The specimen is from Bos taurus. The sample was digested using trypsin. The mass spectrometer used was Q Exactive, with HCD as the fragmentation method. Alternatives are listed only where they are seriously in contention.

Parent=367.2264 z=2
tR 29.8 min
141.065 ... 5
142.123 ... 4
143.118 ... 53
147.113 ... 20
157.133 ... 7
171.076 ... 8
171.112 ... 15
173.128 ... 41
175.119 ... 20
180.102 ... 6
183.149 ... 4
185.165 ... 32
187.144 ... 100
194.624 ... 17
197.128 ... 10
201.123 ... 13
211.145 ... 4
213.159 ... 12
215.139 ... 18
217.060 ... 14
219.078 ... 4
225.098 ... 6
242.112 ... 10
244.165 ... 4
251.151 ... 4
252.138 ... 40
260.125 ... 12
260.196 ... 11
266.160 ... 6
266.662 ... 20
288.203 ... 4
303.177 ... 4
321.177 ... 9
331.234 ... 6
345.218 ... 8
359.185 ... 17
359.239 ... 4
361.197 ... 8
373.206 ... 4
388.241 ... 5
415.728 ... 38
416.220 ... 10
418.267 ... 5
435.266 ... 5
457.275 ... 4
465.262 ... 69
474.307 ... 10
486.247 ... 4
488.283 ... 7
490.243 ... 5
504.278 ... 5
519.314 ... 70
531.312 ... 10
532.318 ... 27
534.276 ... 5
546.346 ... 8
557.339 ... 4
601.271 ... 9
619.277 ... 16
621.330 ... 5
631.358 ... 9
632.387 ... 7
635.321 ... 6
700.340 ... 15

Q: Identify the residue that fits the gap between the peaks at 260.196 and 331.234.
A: The separation is 71.038, consistent with alanine (A) at residue mass 71.037.

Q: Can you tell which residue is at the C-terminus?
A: It is lysine (K).

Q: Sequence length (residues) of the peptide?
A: Length: 7 residues.

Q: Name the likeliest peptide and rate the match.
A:
1) TITSALK	high
2) TLTSALK	very low

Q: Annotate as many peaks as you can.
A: y1 at 147.113, y2 at 260.196, y3 at 331.234, y4 at 418.267, y5 at 519.314, b2 at 215.139, y4-17^2 at 201.123, b2-18 at 197.128, a2 at 187.144, internal TSA-18 at 242.112, internal TSA at 260.125, internal ITSA at 373.206